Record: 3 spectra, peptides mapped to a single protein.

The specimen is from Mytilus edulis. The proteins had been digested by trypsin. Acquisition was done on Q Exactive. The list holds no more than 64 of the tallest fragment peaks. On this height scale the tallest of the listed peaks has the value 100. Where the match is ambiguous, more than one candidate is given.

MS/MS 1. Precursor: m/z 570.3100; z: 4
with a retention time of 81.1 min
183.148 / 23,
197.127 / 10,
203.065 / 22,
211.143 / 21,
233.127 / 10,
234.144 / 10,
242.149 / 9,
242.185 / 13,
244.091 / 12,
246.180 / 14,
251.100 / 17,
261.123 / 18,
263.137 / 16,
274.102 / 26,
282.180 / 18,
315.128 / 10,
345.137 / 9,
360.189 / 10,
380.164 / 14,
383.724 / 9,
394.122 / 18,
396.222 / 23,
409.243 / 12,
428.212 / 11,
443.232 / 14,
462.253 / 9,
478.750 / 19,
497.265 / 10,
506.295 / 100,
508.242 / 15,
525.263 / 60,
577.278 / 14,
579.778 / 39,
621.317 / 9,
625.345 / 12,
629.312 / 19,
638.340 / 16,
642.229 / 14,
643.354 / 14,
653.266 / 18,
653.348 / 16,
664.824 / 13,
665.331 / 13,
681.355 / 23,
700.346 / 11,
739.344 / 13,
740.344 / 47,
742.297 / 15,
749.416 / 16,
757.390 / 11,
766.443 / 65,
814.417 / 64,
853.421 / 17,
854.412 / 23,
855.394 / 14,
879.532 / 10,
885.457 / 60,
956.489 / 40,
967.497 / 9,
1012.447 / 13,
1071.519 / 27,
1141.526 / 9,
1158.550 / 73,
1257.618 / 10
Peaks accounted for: 246.180 [y2 +VK]; 409.243 [y3 +Y]; 506.295 [y4 +P]; 643.354 [y5 +H]; 757.390 [y6 +N]; 814.417 [y7 +G]; 885.457 [y8 +A]; 443.232 [y8++]; 956.489 [y9 +A]; 478.750 [y9++]; 1071.519 [y10 +D]; 1158.550 [y11 +S]; 579.778 [y11++]; 1257.618 [y12 +V]; 629.312 [y12++]; 664.824 [y13++ +A]; 700.346 [y14++ +A]; 242.185 [b2 +IK]; 766.443 [b7]; 383.724 [b7++]; 879.532 [b8 +I]; 1141.526 [y11-NH3]; 749.416 [b7-NH3]; 653.348 [b13-NH3++]; 183.148 [int. PL-CO]; 203.065 [int. SD]; 211.143 [int. PL]; 233.127 [int. PY-CO]; 242.149 [int. AAV]; 244.091 [int. NE]; 261.123 [int. PY]; 263.137 [int. YV]; 274.102 [int. SDA]; 282.180 [int. PLA]; 315.128 [int. ANE]; 345.137 [int. SDAA]; 360.189 [int. PYV]; 380.164 [int. AGNH]; 396.222 [int. PLAN]; 428.212 [int. LANE]; 525.263 [int. PLANE]; 665.331 [y13++ 13C]
Possible sequences:
#1 IKPLANEIAAVSDAAGNHPYVK - 0.99
Likely co-fragmented peptide: DNGM[Oxidation]HAVIIYDDLSK/3 at m/z 569.61, with 234.144 [y2]; 462.253 [y4]; 577.278 [y5]; 642.229 [b6]; 740.344 [y6]; 853.421 [y7]

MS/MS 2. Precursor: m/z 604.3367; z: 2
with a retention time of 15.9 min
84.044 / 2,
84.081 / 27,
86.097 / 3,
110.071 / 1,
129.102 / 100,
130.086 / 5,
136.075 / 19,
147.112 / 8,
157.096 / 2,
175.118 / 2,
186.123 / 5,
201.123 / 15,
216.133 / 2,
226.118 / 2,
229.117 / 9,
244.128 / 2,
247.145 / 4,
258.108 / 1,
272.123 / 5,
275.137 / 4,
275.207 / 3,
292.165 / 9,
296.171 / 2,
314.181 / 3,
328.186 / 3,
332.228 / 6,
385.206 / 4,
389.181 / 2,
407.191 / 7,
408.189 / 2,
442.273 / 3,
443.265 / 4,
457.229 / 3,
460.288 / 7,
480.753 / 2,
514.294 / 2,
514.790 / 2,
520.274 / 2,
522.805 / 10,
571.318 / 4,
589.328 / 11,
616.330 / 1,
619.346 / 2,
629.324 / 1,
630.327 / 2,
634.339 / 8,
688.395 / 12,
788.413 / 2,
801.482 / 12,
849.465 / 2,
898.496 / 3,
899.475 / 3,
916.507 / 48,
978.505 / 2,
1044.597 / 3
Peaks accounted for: 147.112 [y1 +K]; 275.207 [y2 +K]; 332.228 [y3 +G]; 460.288 [y4 +Q]; 589.328 [y5 +E]; 688.395 [y6 +V]; 801.482 [y7 +L]; 916.507 [y8 +D]; 1044.597 [y9 +K]; 522.805 [y9++]; 292.165 [b2 +YK]; 407.191 [b3 +D]; 520.274 [b4 +L]; 619.346 [b5 +V]; 129.102 [y1-H2O]; 130.086 [y1-NH3]; 442.273 [y4-H2O]; 443.265 [y4-NH3]; 571.318 [y5-H2O]; 898.496 [y8-H2O]; 899.475 [y8-NH3]; 514.294 [y9-NH3++]; 275.137 [b2-NH3]; 389.181 [b3-H2O]; 186.123 [int. GK]; 201.123 [int. DL-CO]; 216.133 [int. KD-CO]; 229.117 [int. DL]; 244.128 [int. KD]; 258.108 [int. EQ]; 314.181 [int. QGK]; 328.186 [int. DLV]; 457.229 [int. DLVE]; 84.044 [E-H2O immonium]; 84.081 [K-NH3 immonium]; 86.097 [L/I immonium]; 136.075 [Y immonium]
Possible sequences:
#1 YKDLVEQGKK - 0.99

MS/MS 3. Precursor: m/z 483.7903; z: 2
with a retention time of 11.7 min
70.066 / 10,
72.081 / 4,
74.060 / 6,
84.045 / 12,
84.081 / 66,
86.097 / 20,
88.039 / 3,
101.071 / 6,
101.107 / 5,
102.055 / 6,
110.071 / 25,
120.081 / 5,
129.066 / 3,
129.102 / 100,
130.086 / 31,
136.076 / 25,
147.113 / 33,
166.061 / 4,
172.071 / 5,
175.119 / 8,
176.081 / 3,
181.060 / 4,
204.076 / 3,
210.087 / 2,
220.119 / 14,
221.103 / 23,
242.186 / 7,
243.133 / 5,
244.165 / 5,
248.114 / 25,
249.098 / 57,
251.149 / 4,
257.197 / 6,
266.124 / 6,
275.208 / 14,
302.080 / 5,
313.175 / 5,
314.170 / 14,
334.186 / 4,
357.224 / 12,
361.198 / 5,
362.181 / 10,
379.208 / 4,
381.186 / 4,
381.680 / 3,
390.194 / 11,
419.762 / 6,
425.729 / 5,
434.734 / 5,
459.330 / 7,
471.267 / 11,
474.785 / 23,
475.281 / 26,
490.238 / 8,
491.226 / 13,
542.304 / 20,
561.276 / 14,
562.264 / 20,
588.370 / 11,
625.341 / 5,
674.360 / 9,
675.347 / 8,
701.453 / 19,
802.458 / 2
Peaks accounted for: 147.113 [y1 +K]; 275.208 [y2 +K]; 459.330 [y4 +AL]; 588.370 [y5 +E]; 701.453 [y6 +I]; 419.762 [y7++ +H]; 266.124 [b2 +QH]; 379.208 [b3 +I]; 129.102 [y1-H2O]; 130.086 [y1-NH3]; 257.197 [y2-H2O]; 248.114 [b2-H2O]; 249.098 [b2-NH3]; 361.198 [b3-H2O]; 362.181 [b3-NH3]; 490.238 [b4-H2O]; 491.226 [b4-NH3]; 561.276 [b5-H2O]; 562.264 [b5-NH3]; 674.360 [b6-H2O]; 675.347 [b6-NH3]; 802.458 [b7-H2O]; 101.071 [a1]; 474.785 [parent-H2O++]; 475.281 [parent-NH3++]; 242.186 [int. LK]; 243.133 [int. IE]; 251.149 [int. HI]; 314.170 [int. IEA]; 84.045 [E-H2O immonium]; 84.081 [K-NH3 immonium]; 86.097 [L/I immonium]; 101.107 [K immonium]; 102.055 [E immonium]; 110.071 [H immonium]
Possible sequences:
#1 QHIEALKK - 0.99

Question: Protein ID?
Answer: MICOS complex subunit MIC60 (MEDL_49631, A0A8S3TUH2).

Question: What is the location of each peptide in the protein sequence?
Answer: QHIEALKK (213-220), YKDLVEQGKK (319-328), IKPLANEIAAVSDAAGNHPYVK (538-559).

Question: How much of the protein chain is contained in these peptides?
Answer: Covered residues: 40/704 (6%).